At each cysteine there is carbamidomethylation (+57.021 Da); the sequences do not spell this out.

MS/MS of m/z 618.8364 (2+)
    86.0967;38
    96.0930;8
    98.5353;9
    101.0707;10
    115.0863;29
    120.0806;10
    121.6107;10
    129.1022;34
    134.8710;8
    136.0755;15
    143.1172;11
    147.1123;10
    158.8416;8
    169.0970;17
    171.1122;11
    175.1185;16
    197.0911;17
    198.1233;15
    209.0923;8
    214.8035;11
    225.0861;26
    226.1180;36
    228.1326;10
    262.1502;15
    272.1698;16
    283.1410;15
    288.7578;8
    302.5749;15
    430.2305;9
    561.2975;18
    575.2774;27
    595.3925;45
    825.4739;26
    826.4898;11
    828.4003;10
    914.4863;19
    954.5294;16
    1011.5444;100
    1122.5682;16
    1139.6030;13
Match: PQGETEPLLPR (prob. 0.90)
Elemental formula: C54H89N15O18 | Calculated monoisotopic mass: 1235.6510 Da | From protein: Bactericidal permeability-increasing protein (ASPBRDRAFT_136066, A0A1L9U708) | Protein positions: 2-12 | Organism: Aspergillus brasiliensis | Residues the ladder does not order: T5-E6, P7-L9
Annotated peaks:
  1011.5444 y9
  595.3925 y5
  86.0967 immonium L/I
  226.1180 b2
  825.4739 y7
  561.2975 y10-H2O^2+
  954.5294 y8
  1122.5682 y10-NH3
  272.1698 y2
  175.1185 y1
  198.1233 a2
  283.1410 b3
  1139.6030 y10
  101.0707 immonium Q
  209.0923 b2-NH3

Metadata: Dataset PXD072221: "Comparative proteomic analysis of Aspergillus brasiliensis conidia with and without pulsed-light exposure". The biological source of the sample is Aspergillus brasiliensis CBS 101740. Experimental condition: strain: CBS 101740; material: conidia; treatment: pulsed light; dose: 1.24 J/cm2. The proteins had been digested by trypsin. Spectra from Q Exactive HF.